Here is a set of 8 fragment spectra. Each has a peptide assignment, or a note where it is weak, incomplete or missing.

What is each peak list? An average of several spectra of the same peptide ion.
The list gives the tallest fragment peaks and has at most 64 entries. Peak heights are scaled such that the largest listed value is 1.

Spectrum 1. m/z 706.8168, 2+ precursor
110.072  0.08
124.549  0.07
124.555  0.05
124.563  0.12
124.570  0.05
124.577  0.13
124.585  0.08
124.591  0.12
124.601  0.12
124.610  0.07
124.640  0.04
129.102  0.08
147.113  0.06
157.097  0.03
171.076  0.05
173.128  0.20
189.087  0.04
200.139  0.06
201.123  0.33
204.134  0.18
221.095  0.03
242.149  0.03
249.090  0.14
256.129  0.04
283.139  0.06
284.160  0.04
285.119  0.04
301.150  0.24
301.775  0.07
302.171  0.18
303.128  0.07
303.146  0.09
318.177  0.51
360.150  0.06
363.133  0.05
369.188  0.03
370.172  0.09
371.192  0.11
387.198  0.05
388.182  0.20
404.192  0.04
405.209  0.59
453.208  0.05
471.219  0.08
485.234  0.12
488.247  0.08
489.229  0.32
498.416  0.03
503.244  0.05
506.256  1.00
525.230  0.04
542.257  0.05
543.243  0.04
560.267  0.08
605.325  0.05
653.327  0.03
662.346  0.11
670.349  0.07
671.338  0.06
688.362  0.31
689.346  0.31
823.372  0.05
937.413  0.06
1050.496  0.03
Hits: {"M[Oxidation]TNLNYQQTHF": "90%"}
Peaks accounted for:
110.072  0.08 H immonium
124.549  0.07 unknown
124.555  0.05 unknown
124.563  0.12 unknown
124.570  0.05 unknown
124.577  0.13 unknown
124.585  0.08 unknown
124.591  0.12 unknown
124.601  0.12 unknown
124.610  0.07 unknown
124.640  0.04 unknown
129.102  0.08 unknown
147.113  0.06 unknown
157.097  0.03 unknown
171.076  0.05 unknown
173.128  0.20 unknown
189.087  0.04 unknown
200.139  0.06 unknown
201.123  0.33 unknown
204.134  0.18 unknown
221.095  0.03 a(2)
242.149  0.03 unknown
249.090  0.14 b(2)
256.129  0.04 unknown
283.139  0.06 unknown
284.160  0.04 unknown
285.119  0.04 unknown
301.150  0.24 unknown
301.775  0.07 unknown
302.171  0.18 unknown
303.128  0.07 unknown
303.146  0.09 y(2)
318.177  0.51 unknown
360.150  0.06 unknown
363.133  0.05 b(3)
369.188  0.03 unknown
370.172  0.09 unknown
371.192  0.11 unknown
387.198  0.05 unknown
388.182  0.20 unknown
404.192  0.04 y(3)
405.209  0.59 unknown
453.208  0.05 unknown
471.219  0.08 unknown
485.234  0.12 unknown
488.247  0.08 unknown
489.229  0.32 unknown
498.416  0.03 unknown
503.244  0.05 unknown
506.256  1.00 unknown
525.230  0.04 unknown
542.257  0.05 unknown
543.243  0.04 unknown
560.267  0.08 unknown
605.325  0.05 unknown
653.327  0.03 unknown
662.346  0.11 unknown
670.349  0.07 unknown
671.338  0.06 unknown
688.362  0.31 unknown
689.346  0.31 unknown
823.372  0.05 y(6)
937.413  0.06 y(7)
1050.496  0.03 y(8)

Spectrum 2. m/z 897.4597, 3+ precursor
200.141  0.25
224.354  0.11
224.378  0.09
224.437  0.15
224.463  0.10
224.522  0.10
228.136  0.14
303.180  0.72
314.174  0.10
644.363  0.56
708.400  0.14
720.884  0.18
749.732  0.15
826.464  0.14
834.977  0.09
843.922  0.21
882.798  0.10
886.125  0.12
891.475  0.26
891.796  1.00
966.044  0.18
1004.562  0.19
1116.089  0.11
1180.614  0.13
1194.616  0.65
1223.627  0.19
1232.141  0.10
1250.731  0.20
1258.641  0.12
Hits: {"NLSESNDYVPRPASRPVTKFEQR": "90%"}
Peaks accounted for:
200.141  0.25 a(2)
224.354  0.11 unknown
224.378  0.09 unknown
224.437  0.15 unknown
224.463  0.10 unknown
224.522  0.10 unknown
228.136  0.14 b(2)
303.180  0.72 y(2)
314.174  0.10 unknown
644.363  0.56 unknown
708.400  0.14 y(12)++
720.884  0.18 unknown
749.732  0.15 unknown
826.464  0.14 y(14)-NH3++
834.977  0.09 y(14)++
843.922  0.21 b(15)++
882.798  0.10 unknown
886.125  0.12 unknown
891.475  0.26 unknown
891.796  1.00 precursor-NH3+++
966.044  0.18 y(16)++
1004.562  0.19 y(8)
1116.089  0.11 unknown
1180.614  0.13 unknown
1194.616  0.65 b(21)++
1223.627  0.19 y(21)-NH3++
1232.141  0.10 y(21)++
1250.731  0.20 unknown
1258.641  0.12 b(22)++

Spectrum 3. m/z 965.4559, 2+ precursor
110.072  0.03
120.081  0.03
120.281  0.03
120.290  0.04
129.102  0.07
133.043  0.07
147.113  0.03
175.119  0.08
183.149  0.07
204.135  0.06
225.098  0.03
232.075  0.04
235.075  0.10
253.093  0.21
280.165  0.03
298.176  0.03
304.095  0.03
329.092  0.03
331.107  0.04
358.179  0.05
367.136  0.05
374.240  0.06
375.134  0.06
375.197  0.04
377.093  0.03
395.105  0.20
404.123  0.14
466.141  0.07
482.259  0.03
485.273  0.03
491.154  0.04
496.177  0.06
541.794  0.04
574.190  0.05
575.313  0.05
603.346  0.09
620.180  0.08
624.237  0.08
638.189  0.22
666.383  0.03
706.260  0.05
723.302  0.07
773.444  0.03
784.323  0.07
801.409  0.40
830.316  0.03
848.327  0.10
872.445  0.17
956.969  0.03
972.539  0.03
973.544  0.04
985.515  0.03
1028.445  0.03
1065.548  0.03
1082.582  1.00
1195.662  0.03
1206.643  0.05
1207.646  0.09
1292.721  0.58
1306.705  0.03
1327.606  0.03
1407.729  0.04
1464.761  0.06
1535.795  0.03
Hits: {"M[Oxidation]SC[Carbamidomethyl]AGDPIPLAPETVAER": "99%"}
Peaks accounted for:
110.072  0.03 unknown
120.081  0.03 unknown
120.281  0.03 unknown
120.290  0.04 unknown
129.102  0.07 unknown
133.043  0.07 C(cam) immonium
147.113  0.03 unknown
175.119  0.08 y(1)
183.149  0.07 unknown
204.135  0.06 unknown
225.098  0.03 unknown
232.075  0.04 internal-C[Carbamidomethyl]A
235.075  0.10 b(2)
253.093  0.21 unknown
280.165  0.03 unknown
298.176  0.03 unknown
304.095  0.03 unknown
329.092  0.03 unknown
331.107  0.04 b(3)-CH4SO
358.179  0.05 unknown
367.136  0.05 unknown
374.240  0.06 unknown
375.134  0.06 unknown
375.197  0.04 y(3)
377.093  0.03 b(3)-H2O
395.105  0.20 b(3)
404.123  0.14 internal-C[Carbamidomethyl]AGD
466.141  0.07 b(4)
482.259  0.03 unknown
485.273  0.03 unknown
491.154  0.04 unknown
496.177  0.06 unknown
541.794  0.04 y(10)++
574.190  0.05 b(6)-CH4SO
575.313  0.05 y(5)
603.346  0.09 unknown
620.180  0.08 b(6)-H2O
624.237  0.08 unknown
638.189  0.22 b(6)
666.383  0.03 unknown
706.260  0.05 unknown
723.302  0.07 unknown
773.444  0.03 unknown
784.323  0.07 b(8)-CH4SO
801.409  0.40 y(7)
830.316  0.03 b(8)-H2O
848.327  0.10 b(8)
872.445  0.17 y(8)
956.969  0.03 unknown
972.539  0.03 unknown
973.544  0.04 unknown
985.515  0.03 unknown
1028.445  0.03 unknown
1065.548  0.03 y(10)-NH3
1082.582  1.00 y(10)
1195.662  0.03 y(11)
1206.643  0.05 unknown
1207.646  0.09 unknown
1292.721  0.58 y(12)
1306.705  0.03 unknown
1327.606  0.03 unknown
1407.729  0.04 y(13)
1464.761  0.06 y(14)
1535.795  0.03 y(15)

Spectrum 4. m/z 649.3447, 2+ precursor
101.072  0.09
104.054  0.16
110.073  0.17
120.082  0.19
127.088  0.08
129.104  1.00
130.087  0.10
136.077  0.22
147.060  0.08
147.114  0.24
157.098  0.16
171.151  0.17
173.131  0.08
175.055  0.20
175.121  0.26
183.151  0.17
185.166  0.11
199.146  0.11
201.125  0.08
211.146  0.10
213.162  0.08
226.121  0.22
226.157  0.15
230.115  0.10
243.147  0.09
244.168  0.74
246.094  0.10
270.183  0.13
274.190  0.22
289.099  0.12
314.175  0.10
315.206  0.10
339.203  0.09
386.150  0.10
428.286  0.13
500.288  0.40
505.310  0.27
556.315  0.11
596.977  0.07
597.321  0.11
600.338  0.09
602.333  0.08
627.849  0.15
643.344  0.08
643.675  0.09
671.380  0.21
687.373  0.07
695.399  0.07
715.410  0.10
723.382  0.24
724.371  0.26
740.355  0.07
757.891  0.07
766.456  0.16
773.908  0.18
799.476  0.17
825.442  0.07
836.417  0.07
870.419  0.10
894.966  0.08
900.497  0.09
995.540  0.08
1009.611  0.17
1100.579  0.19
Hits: {"[Acetyl]-MN[Deamidated]PLKAGDIAPK": "99%"}
Peaks accounted for:
101.072  0.09 unknown
104.054  0.16 M immonium
110.073  0.17 unknown
120.082  0.19 unknown
127.088  0.08 unknown
129.104  1.00 y(1)-H2O
130.087  0.10 y(1)-NH3
136.077  0.22 unknown
147.060  0.08 unknown
147.114  0.24 y(1)
157.098  0.16 unknown
171.151  0.17 unknown
173.131  0.08 unknown
175.055  0.20 unknown
175.121  0.26 unknown
183.151  0.17 unknown
185.166  0.11 unknown
199.146  0.11 unknown
201.125  0.08 unknown
211.146  0.10 unknown
213.162  0.08 unknown
226.121  0.22 unknown
226.157  0.15 y(2)-H2O
230.115  0.10 unknown
243.147  0.09 unknown
244.168  0.74 y(2)
246.094  0.10 unknown
270.183  0.13 unknown
274.190  0.22 unknown
289.099  0.12 unknown
314.175  0.10 unknown
315.206  0.10 y(3)
339.203  0.09 unknown
386.150  0.10 unknown
428.286  0.13 y(4)
500.288  0.40 unknown
505.310  0.27 y(10)++
556.315  0.11 unknown
596.977  0.07 unknown
597.321  0.11 unknown
600.338  0.09 y(6)
602.333  0.08 unknown
627.849  0.15 unknown
643.344  0.08 unknown
643.675  0.09 unknown
671.380  0.21 y(7)
687.373  0.07 unknown
695.399  0.07 unknown
715.410  0.10 unknown
723.382  0.24 unknown
724.371  0.26 unknown
740.355  0.07 unknown
757.891  0.07 unknown
766.456  0.16 unknown
773.908  0.18 unknown
799.476  0.17 y(8)
825.442  0.07 unknown
836.417  0.07 unknown
870.419  0.10 b(8)
894.966  0.08 unknown
900.497  0.09 unknown
995.540  0.08 unknown
1009.611  0.17 y(10)
1100.579  0.19 unknown

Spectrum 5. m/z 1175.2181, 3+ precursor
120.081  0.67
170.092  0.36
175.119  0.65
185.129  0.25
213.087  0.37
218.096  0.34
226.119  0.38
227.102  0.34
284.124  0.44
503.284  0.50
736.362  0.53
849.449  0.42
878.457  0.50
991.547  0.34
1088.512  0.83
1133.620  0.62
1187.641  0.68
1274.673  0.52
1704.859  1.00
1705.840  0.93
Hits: {"NMPESPEIFEQAMSN[Deamidated]LPDAFSPQLLFLDADR": "30%", "N[Deamidated]MPESPEIFEQAMSNLPDAFSPQLLFLDADR": "30%", "something unlisted": "40%"}
The site of the modification is ambiguous.
Peaks accounted for, assuming the first:
120.081  0.67 F immonium
170.092  0.36 unknown
175.119  0.65 y(1)
185.129  0.25 unknown
213.087  0.37 internal-PD
218.096  0.34 a(2)
226.119  0.38 internal-PQ
227.102  0.34 internal-PE
284.124  0.44 internal-PDA
503.284  0.50 unknown
736.362  0.53 y(6)
849.449  0.42 y(7)
878.457  0.50 unknown
991.547  0.34 unknown
1088.512  0.83 unknown
1133.620  0.62 unknown
1187.641  0.68 y(10)
1274.673  0.52 y(11)
1704.859  1.00 y(15)
1705.840  0.93 y(15) isotope

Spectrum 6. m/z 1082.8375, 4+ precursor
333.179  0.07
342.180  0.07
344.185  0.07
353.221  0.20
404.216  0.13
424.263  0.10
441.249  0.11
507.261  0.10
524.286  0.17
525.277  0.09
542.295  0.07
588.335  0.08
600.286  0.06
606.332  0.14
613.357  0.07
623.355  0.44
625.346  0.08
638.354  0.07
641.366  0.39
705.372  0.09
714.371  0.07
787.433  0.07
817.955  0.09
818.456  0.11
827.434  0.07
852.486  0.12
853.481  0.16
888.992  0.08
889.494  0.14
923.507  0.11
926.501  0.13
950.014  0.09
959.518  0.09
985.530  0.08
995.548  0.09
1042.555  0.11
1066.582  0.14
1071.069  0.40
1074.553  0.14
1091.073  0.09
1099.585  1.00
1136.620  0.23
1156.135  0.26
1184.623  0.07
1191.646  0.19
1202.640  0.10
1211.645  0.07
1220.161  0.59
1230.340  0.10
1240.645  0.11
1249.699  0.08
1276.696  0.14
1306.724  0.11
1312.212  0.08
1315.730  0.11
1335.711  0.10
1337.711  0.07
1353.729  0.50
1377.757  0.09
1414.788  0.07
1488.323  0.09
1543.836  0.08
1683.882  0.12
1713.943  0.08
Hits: {"NGLGVTVPGTGMVGLPIAAALGALGGNANAGLEVLKDATAQAIADAK": "99%"}
Peaks accounted for:
333.179  0.07 y(3)
342.180  0.07 b(4)
344.185  0.07 unknown
353.221  0.20 internal-PIAA
404.216  0.13 y(4)
424.263  0.10 internal-PIAAA
441.249  0.11 b(5)
507.261  0.10 unknown
524.286  0.17 b(6)-H2O
525.277  0.09 b(6)-NH3
542.295  0.07 b(6)
588.335  0.08 y(6)
600.286  0.06 unknown
606.332  0.14 unknown
613.357  0.07 unknown
623.355  0.44 b(7)-H2O
625.346  0.08 unknown
638.354  0.07 unknown
641.366  0.39 b(7)
705.372  0.09 unknown
714.371  0.07 y(22)+++
787.433  0.07 y(8)
817.955  0.09 unknown
818.456  0.11 unknown
827.434  0.07 unknown
852.486  0.12 unknown
853.481  0.16 unknown
888.992  0.08 unknown
889.494  0.14 unknown
923.507  0.11 unknown
926.501  0.13 unknown
950.014  0.09 y(19)++
959.518  0.09 y(10)
985.530  0.08 y(20)++
995.548  0.09 unknown
1042.555  0.11 y(21)++
1066.582  0.14 unknown
1071.069  0.40 y(22)++
1074.553  0.14 y(11)
1091.073  0.09 y(23)-NH3++
1099.585  1.00 y(23)++
1136.620  0.23 unknown
1156.135  0.26 y(24)++
1184.623  0.07 y(12)-H2O
1191.646  0.19 y(25)++
1202.640  0.10 y(12)
1211.645  0.07 y(26)-NH3++
1220.161  0.59 y(26)++
1230.340  0.10 unknown
1240.645  0.11 b(14)
1249.699  0.08 unknown
1276.696  0.14 y(27)++
1306.724  0.11 unknown
1312.212  0.08 y(28)++
1315.730  0.11 y(13)
1335.711  0.10 b(15)-H2O
1337.711  0.07 unknown
1353.729  0.50 b(15)
1377.757  0.09 unknown
1414.788  0.07 y(14)
1488.323  0.09 y(32)++
1543.836  0.08 y(15)
1683.882  0.12 unknown
1713.943  0.08 y(17)

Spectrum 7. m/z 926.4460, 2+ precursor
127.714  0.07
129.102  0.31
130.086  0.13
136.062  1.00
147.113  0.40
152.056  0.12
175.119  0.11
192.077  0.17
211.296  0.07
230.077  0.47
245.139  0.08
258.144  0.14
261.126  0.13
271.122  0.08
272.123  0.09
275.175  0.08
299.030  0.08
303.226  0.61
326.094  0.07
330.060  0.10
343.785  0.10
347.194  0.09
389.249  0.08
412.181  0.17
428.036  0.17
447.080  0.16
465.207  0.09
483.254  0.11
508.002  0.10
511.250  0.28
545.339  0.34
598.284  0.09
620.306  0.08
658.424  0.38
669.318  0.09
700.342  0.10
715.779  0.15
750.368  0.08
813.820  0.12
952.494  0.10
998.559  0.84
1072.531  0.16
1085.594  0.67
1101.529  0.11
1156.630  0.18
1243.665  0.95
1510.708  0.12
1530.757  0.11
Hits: {"NN[Deamidated]LS[Phospho]VSASPQDIGVLTR": "55%", "N[Deamidated]NLS[Phospho]VSASPQDIGVLTR": "45%"}
The site of the modification is ambiguous.
Peaks accounted for, assuming the first:
127.714  0.07 unknown
129.102  0.31 unknown
130.086  0.13 unknown
136.062  1.00 unknown
147.113  0.40 unknown
152.056  0.12 unknown
175.119  0.11 y(1)
192.077  0.17 unknown
211.296  0.07 unknown
230.077  0.47 b(2)
245.139  0.08 unknown
258.144  0.14 internal-VSA
261.126  0.13 unknown
271.122  0.08 unknown
272.123  0.09 unknown
275.175  0.08 unknown
299.030  0.08 unknown
303.226  0.61 unknown
326.094  0.07 unknown
330.060  0.10 unknown
343.785  0.10 unknown
347.194  0.09 unknown
389.249  0.08 y(3)
412.181  0.17 b(4)-H3PO4
428.036  0.17 unknown
447.080  0.16 unknown
465.207  0.09 unknown
483.254  0.11 unknown
508.002  0.10 unknown
511.250  0.28 b(5)-H3PO4
545.339  0.34 y(5)
598.284  0.09 b(6)-H3PO4
620.306  0.08 unknown
658.424  0.38 y(6)
669.318  0.09 b(7)-H3PO4
700.342  0.10 unknown
715.779  0.15 unknown
750.368  0.08 unknown
813.820  0.12 unknown
952.494  0.10 unknown
998.559  0.84 y(9)
1072.531  0.16 unknown
1085.594  0.67 y(10)
1101.529  0.11 unknown
1156.630  0.18 y(11)
1243.665  0.95 y(12)
1510.708  0.12 unknown
1530.757  0.11 unknown

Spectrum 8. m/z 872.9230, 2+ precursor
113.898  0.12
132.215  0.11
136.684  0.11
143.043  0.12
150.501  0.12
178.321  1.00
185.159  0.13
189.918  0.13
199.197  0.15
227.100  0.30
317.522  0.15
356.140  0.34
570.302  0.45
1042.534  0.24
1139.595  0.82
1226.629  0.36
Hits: {"PEEYSPPQVLVDTDR": "90%"}
Peaks accounted for:
113.898  0.12 unknown
132.215  0.11 unknown
136.684  0.11 unknown
143.043  0.12 unknown
150.501  0.12 unknown
178.321  1.00 unknown
185.159  0.13 unknown
189.918  0.13 unknown
199.197  0.15 unknown
227.100  0.30 b(2)
317.522  0.15 unknown
356.140  0.34 b(3)
570.302  0.45 y(10)++
1042.534  0.24 y(9)
1139.595  0.82 y(10)
1226.629  0.36 y(11)

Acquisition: Species of origin: Escherichia coli. Note that fragmentation was by HCD.